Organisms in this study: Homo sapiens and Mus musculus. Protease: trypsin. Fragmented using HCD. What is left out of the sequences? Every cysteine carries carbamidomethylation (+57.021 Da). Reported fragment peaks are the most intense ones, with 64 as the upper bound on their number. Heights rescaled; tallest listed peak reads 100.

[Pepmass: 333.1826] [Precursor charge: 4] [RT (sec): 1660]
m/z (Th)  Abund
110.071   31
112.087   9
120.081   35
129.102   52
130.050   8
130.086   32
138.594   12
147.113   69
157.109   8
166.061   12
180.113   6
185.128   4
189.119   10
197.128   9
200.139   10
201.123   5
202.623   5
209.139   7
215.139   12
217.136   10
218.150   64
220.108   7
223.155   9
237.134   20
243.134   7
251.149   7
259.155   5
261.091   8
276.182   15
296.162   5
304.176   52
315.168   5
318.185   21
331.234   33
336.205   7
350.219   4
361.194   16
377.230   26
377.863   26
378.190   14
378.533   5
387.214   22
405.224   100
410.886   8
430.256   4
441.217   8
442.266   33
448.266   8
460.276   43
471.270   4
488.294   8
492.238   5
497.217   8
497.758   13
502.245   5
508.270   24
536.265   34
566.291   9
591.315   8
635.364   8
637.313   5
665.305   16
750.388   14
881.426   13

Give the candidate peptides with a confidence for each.
VVHIMDFQRGK
Assignment confidence: 0.99
Other possibilities: none close

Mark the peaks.
147.113 is y1, 488.294 is y4, 635.364 is y5, 318.185 is y5^2, 750.388 is y6, 881.426 is y7, 441.217 is y7^2, 497.758 is y8^2, 566.291 is y9^2, 377.863 is y9^3, 410.886 is y10^3, 336.205 is b3, 129.102 is y1-18, 130.086 is y1-17, 471.270 is y4-17, 350.219 is VHI internal, 497.217 is HIMD internal, 110.071 is immonium H, 112.087 is immonium R-17, 120.081 is immonium F
Apparently also in the isolation window: RFTMELAK (3+), giving 218.150 is y2, 304.176 is b2, 331.234 is y3, 405.224 is b3, 460.276 is y4, 536.265 is b4, 591.315 is y5, 665.305 is b5